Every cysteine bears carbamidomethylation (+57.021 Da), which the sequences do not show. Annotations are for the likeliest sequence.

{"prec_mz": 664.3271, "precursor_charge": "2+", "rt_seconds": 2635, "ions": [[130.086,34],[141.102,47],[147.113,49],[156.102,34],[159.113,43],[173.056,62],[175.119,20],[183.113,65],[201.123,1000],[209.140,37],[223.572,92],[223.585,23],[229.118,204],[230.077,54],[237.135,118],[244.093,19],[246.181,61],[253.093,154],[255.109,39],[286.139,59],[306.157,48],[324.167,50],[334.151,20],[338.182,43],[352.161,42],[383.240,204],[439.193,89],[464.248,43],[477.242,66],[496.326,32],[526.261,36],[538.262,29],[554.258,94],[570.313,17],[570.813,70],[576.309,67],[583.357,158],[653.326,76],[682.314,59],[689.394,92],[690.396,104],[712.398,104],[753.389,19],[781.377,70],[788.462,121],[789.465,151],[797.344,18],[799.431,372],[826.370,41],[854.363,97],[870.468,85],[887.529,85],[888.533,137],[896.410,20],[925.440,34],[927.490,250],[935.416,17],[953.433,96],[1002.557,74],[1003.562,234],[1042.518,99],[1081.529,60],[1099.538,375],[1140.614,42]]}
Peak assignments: 147.113 -> y1 +K, 246.181 -> y2 +V, 383.240 -> y3 +H, 496.326 -> y4 +L, 583.357 -> y5 +S, 712.398 -> y6 +E, 799.431 -> y7 +S, 870.468 -> y8 +A, 927.490 -> y9 +G, 464.248 -> y9^2, 1042.518 -> y10 +D, 1099.538 -> y11 +G, 229.118 -> b2 +DL, 286.139 -> b3 +G, 130.086 -> y1-17, 1081.529 -> y11-18, 201.123 -> a2, 173.056 -> int. GD, 209.140 -> int. HV-28, 230.077 -> int. GDG, 237.135 -> int. HV, 244.093 -> int. DGA, 338.182 -> int. SLH
Candidate sequences:
1. DLGDGASESLHVK, probability 99%
Mods: none
Monoisotopic mass: 1326.6416 Da
Cleavages seen: 11 of 12
Protein match: Fructose-bisphosphate aldolase (KK1_042361, A0A151R1P9)
Residues: 342-354
Taxon: Cajanus cajan
Another precursor seems to contribute: SVHDVVLVGGSTR/2 at m/z 663.36, with 175.119 -> y1, 324.167 -> b3, 439.193 -> b4, 477.242 -> y5, 538.262 -> b5, 576.309 -> y6, 689.394 -> y7, 788.462 -> y8, 887.529 -> y9, 1002.557 -> y10

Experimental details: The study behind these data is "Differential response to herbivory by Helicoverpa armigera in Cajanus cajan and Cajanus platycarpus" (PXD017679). Sample organism: Cajanus cajan. Sample details: material: leaf. The peptides result from digestion with trypsin. MS instrument: Q Exactive HF.